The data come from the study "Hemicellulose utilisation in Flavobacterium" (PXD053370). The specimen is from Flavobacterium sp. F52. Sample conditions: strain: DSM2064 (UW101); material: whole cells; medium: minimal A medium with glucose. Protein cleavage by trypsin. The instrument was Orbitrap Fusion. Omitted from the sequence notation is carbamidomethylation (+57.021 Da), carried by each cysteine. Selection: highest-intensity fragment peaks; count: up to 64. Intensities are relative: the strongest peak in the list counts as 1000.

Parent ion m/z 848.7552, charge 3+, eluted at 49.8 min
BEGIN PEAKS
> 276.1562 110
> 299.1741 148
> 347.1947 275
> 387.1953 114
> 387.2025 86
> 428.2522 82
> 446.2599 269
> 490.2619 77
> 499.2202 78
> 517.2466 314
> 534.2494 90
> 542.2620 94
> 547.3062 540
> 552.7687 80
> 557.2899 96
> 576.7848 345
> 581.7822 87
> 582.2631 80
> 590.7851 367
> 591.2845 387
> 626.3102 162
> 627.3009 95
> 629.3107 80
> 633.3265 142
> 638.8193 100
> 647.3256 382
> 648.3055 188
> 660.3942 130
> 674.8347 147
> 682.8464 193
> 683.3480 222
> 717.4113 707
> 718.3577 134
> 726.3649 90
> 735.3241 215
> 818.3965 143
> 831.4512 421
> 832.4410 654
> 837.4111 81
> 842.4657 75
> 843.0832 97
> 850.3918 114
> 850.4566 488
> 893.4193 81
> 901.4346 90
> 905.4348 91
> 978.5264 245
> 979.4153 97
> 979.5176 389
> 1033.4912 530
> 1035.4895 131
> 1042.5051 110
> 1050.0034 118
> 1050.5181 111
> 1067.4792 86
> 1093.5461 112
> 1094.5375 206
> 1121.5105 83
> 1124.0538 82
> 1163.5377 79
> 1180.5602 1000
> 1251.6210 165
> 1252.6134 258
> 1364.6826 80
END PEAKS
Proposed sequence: AINFSNKEEFLASDFNGITVAEK (confident, 99%)
Chemical formula: C114H174N28O38
Monoisotopic mass: 2543.2544 Da
Order not fixed by the main ion series: A1-N3, F4-N6, K7-E9, E22-K23
Labelled peaks:
BEGIN PEAKS
> 276.1562 110 <y2>
> 299.1741 148 <b3>
> 347.1947 275 <y3>
> 387.1953 114 <none>
> 387.2025 86 <none>
> 428.2522 82 <y4-H2O>
> 446.2599 269 <y4>
> 490.2619 77 <none>
> 499.2202 78 <none>
> 517.2466 314 <b9++>
> 534.2494 90 <none>
> 542.2620 94 <none>
> 547.3062 540 <y5>
> 552.7687 80 <none>
> 557.2899 96 <none>
> 576.7848 345 <none>
> 581.7822 87 <b10-H2O++>
> 582.2631 80 <b10-NH3++>
> 590.7851 367 <b10++>
> 591.2845 387 <b10++ iso1>
> 626.3102 162 <y12++>
> 627.3009 95 <none>
> 629.3107 80 <b6-H2O>
> 633.3265 142 <none>
> 638.8193 100 <b11-NH3++>
> 647.3256 382 <b6>
> 648.3055 188 <none>
> 660.3942 130 <y6>
> 674.8347 147 <none>
> 682.8464 193 <b12++>
> 683.3480 222 <b12++ iso1>
> 717.4113 707 <y7>
> 718.3577 134 <none>
> 726.3649 90 <b13++>
> 735.3241 215 <none>
> 818.3965 143 <none>
> 831.4512 421 <y8>
> 832.4410 654 <none>
> 837.4111 81 <none>
> 842.4657 75 <none>
> 843.0832 97 <precursor-NH3+++>
> 850.3918 114 <none>
> 850.4566 488 <none>
> 893.4193 81 <none>
> 901.4346 90 <none>
> 905.4348 91 <b16-H2O++>
> 978.5264 245 <y9>
> 979.4153 97 <none>
> 979.5176 389 <none>
> 1033.4912 530 <b9>
> 1035.4895 131 <none>
> 1042.5051 110 <none>
> 1050.0034 118 <b19++>
> 1050.5181 111 <none>
> 1067.4792 86 <none>
> 1093.5461 112 <y10>
> 1094.5375 206 <none>
> 1121.5105 83 <none>
> 1124.0538 82 <none>
> 1163.5377 79 <b10-NH3>
> 1180.5602 1000 <b10>
> 1251.6210 165 <y12>
> 1252.6134 258 <none>
> 1364.6826 80 <b12>
END PEAKS